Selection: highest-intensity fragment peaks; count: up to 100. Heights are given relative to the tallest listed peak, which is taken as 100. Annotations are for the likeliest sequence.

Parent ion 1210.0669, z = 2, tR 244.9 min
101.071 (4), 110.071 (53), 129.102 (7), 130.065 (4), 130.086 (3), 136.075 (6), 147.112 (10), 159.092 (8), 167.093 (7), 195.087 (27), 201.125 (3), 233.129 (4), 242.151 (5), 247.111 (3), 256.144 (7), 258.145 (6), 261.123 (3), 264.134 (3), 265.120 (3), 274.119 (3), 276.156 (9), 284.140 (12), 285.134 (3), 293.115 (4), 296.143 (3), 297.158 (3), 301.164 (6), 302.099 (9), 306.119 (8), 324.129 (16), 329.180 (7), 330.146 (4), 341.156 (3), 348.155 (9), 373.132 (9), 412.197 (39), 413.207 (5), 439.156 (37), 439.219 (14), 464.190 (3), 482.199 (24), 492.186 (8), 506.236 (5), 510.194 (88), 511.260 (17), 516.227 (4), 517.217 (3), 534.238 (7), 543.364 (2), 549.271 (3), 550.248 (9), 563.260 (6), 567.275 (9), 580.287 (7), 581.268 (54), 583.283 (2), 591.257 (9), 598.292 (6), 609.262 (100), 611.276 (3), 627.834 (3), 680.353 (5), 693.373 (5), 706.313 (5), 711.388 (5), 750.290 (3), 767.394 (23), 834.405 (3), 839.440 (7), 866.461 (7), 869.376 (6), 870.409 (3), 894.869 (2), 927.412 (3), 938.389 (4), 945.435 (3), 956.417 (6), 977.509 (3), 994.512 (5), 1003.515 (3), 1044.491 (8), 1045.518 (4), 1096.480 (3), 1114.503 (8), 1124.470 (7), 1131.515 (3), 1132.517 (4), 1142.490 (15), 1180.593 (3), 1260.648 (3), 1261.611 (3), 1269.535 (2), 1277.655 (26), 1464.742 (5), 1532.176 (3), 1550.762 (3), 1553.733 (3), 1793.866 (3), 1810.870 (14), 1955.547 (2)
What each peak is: immonium Q = 101.071 | immonium H = 110.071 | y1-18 = 129.102 | y1-17 = 130.086 | immonium Y = 136.075 | y1 = 147.112 | immonium W = 159.092 | a2 = 167.093 | b2 = 195.087 | int SL = 201.125 | int PY-28 = 233.129 | int LQ = 242.151 | int WP-28 = 256.144 | y2-18 = 258.145 | int PY = 261.123 | int YE-28 = 265.120 | int SW = 274.119 | y2 = 276.156 | int WP = 284.140 | int YE = 293.115 | int GED = 302.099 | b3-18 = 306.119 | b3 = 324.129 | int SLQ = 329.180 | int PYS-18 = 330.146 | int PYS = 348.155 | int GEDA = 373.132 | int PWQ = 412.197 | b4 = 439.156 | y3 = 439.219 | a5 = 482.199 | b5-18 = 492.186 | b5 = 510.194 | int PYSW = 534.238 | y4-18 = 549.271 | y4-17 = 550.248 | y4 = 567.275 | a6 = 581.268 | b6-18 = 591.257 | b6 = 609.262 | b11-18^2 = 611.276 | y5 = 680.353 | b7 = 706.313 | y6 = 767.394 | y7 = 866.461 | b8 = 869.376 | b9-18 = 938.389 | b9 = 956.417 | y8 = 994.512 | b10-18 = 1124.470 | b10 = 1142.490 | y9 = 1180.593 | y10 = 1277.655 | y12 = 1550.762 | y14-17 = 1793.866 | y14 = 1810.870
Possible identities:
#1 HGEDAVPYSWPWQVSLQYEK - 99%
Theoretical neutral mass: 2418.1281 Da | Cleavages seen: 18 of 19 | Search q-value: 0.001 | Precursor neutral mass: 2418.119 Da | Specificity: one end was not made by the enzyme

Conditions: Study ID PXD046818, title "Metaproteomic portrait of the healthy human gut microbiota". Experimental condition: organism: human gut metagenome; material: feces; clinical group: healthy. Peptides were generated by digestion with trypsin. Mass spectrometer orbitrap, fragmentation HCD.